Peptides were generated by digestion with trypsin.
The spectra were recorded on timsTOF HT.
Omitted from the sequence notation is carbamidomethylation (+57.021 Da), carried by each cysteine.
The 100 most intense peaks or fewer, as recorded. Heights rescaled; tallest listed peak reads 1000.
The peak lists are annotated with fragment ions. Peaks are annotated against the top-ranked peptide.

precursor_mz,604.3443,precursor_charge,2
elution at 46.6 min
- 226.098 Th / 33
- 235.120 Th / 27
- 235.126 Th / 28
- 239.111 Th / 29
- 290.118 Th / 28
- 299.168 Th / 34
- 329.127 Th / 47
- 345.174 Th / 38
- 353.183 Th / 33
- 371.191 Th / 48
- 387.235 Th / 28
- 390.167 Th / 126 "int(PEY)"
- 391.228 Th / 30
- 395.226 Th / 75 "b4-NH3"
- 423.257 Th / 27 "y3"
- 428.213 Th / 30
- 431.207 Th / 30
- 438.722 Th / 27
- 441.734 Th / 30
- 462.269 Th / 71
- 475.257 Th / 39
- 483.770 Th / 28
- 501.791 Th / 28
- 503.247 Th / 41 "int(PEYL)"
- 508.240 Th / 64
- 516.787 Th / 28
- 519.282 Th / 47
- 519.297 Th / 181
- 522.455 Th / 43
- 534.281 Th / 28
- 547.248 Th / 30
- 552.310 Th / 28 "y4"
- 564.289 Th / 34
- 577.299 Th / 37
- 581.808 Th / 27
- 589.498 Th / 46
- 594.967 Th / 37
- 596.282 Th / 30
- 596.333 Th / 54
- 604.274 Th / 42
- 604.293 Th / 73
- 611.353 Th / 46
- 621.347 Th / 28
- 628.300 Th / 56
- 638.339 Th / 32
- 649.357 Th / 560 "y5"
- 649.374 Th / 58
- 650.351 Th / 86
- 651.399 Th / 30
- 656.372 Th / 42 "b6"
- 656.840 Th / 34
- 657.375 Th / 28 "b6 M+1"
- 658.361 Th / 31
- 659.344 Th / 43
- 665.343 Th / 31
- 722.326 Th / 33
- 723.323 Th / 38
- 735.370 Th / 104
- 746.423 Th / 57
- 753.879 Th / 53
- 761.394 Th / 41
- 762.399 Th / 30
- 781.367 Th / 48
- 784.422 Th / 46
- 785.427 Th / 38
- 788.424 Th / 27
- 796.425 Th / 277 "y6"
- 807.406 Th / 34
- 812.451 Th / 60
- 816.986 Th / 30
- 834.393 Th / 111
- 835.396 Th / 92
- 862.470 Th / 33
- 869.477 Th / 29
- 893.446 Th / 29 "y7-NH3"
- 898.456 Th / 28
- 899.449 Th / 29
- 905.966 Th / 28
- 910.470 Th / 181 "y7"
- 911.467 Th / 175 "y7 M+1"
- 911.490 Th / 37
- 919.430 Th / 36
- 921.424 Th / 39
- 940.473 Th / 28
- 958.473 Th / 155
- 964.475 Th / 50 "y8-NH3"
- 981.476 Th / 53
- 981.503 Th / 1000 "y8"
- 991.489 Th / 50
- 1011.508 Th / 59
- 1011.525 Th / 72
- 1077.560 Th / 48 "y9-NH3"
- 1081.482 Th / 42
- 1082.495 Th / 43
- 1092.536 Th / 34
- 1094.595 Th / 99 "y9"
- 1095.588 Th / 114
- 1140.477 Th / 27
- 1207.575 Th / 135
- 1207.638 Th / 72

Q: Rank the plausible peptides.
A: ILANFPEYLK
Match probability: 0.99

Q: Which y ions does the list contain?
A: y3, y4, y5, y6, y7, y8 and y9.

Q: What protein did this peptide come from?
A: Isocitrate dehydrogenase [NADP] (D1631_09375, A0A3M7TF30), residues 49 to 58 (other genes whose proteins hold it: 1).

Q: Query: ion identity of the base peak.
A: m/z 981.503 is due to y8, that is, the last 8 residues (ANFPEYLK), charge 1+.

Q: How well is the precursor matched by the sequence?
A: theoretical_mz=604.3397; error=+7.6 ppm.